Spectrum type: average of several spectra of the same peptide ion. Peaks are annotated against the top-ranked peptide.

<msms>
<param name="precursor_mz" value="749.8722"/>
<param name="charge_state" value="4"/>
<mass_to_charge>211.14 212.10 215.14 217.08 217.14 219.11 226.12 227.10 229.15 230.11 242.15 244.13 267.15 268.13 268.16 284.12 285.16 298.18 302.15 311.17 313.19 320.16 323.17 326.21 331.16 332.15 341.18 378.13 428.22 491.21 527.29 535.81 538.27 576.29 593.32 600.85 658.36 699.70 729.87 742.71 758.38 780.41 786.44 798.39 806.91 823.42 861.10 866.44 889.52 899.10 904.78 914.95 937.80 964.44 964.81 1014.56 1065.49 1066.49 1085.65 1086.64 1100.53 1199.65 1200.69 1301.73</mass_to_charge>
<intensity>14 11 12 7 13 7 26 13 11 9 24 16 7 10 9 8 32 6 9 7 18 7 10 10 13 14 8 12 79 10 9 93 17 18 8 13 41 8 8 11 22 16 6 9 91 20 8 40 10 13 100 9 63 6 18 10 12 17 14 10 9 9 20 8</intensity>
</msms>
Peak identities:
786.44 → y7
535.81 → y9²⁺
593.32 → y10²⁺
729.87 → y13²⁺
758.38 → y14²⁺
806.91 → y15²⁺
538.27 → y15³⁺
699.70 → y19³⁺
742.71 → y20³⁺
780.41 → y21³⁺
823.42 → y22³⁺
866.44 → y23³⁺
904.78 → y24³⁺
937.80 → y25³⁺
285.16 → b3
798.39 → b15²⁺
527.29 → y9-NH3²⁺
267.15 → b3-H2O
268.13 → b3-NH3
576.29 → b10-H2O²⁺
212.10 → int. PGG
217.08 → int. SE
226.12 → int. QP
First choice: NAVDEEIERLSQPGGSEDQRLNALAER
Posterior probability: 99%
Next best: none close
Modified residues: none | Intensity explained: 53% | Species: Escherichia coli | Residues whose order the peaks leave open: N1-A2, R9-Q12, S16-E17, Q19-R20, L21-R27

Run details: Sample: Escherichia coli. Precursors were fragmented using HCD.